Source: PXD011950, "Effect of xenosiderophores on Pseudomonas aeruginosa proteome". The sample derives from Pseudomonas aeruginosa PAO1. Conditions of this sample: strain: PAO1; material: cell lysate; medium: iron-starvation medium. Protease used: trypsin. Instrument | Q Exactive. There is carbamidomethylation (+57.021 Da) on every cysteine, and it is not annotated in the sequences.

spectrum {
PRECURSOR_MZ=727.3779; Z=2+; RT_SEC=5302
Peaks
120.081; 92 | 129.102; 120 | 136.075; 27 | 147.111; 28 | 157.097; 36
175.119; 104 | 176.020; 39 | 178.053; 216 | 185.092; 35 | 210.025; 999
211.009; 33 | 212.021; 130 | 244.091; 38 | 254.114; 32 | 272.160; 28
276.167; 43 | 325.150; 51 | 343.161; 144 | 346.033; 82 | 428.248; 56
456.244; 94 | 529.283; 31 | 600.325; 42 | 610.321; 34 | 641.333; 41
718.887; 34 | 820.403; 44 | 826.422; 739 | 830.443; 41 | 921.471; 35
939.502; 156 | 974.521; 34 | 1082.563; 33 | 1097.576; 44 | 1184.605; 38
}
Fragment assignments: y1 +R (175.12); y4 +PAW (529.28); y5 +A (600.33); y7 +PE (826.42); y8 +L (939.50); y10 +SA (1097.58); y11 +S (1184.61); y12^2 +P (641.33); b7-H2O (610.32); int(SAL) (272.16); int(PSSA) (343.16); int(PSSAL) (456.24)
Possible sequences:
1. ATPSSALPEAPAWR	99%
Modified residues: none
Precursor mass error: +3.5 ppm
From protein: Glutathione hydrolase proenzyme (PA0361, Q9I6D3)
Location: 360-373
Neutral mass: 1452.741 Da
Order taken from the database: A1-T2, S5-A6, P8-E9, P11-W13